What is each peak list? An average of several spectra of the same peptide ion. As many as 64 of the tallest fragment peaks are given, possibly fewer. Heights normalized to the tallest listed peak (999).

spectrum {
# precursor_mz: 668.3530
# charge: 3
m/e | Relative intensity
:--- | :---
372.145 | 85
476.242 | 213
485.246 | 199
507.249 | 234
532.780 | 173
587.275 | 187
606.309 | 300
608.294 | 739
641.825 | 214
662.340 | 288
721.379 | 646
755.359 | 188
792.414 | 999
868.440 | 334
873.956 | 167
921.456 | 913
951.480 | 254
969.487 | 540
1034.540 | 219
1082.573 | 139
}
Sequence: AGQDSKPALTLEALTSWSK
Probability correct: 99%
Modifications: none; Chemical formula: C88H143N23O30; Theoretical neutral mass: 2002.0371 Da; Bonds covered: 11 of 18
Annotated peaks:
507.249: y4
608.294: y5
721.379: y6
792.414: y7
921.456: y8
1034.540: y9
873.956: y16++
372.145: b4
587.275: b6
755.359: b8
868.440: b9
969.487: b10
485.246: b10++
1082.573: b11
606.309: b12++
641.825: b13++
951.480: b10-H2O
476.242: b10-H2O++
532.780: b11-H2O++
662.340: parent-H2O+++

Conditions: Sample: Zea mays. Which fragmentation method? CID.